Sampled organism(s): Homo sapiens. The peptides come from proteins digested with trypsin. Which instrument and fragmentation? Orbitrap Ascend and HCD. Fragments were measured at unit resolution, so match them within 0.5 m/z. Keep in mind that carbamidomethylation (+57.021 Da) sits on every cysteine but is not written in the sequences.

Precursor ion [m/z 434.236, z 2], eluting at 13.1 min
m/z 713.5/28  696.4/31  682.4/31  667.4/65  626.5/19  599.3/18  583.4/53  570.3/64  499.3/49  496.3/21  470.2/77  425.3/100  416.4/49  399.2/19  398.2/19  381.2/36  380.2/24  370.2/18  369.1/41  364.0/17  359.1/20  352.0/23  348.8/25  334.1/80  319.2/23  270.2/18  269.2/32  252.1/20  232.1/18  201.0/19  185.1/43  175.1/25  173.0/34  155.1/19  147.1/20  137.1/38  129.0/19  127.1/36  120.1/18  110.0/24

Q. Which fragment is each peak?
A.
155.1,y1 +K[Label:13C(6)15N(2)]
269.2,y2 +N
398.2,y3 +E
499.3,y4 +T
570.3,y5 +A
667.4,y6 +P
334.1,y6²⁺
201.0,b2 +LS
369.1,b4 +PA
470.2,b5 +T
599.3,b6 +E
713.5,b7 +N
137.1,y1-H2O
252.1,y2-NH3
380.2,y3-H2O
173.0,a2
425.3,precursor-H2O²⁺

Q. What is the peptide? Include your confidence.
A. LSPATENK[Label:13C(6)15N(2)]
Chance of being right: 99%

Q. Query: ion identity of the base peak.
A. You are looking at precursor-H2O²⁺ at m/z 425.3, which corresponds to the whole peptide after loss of water.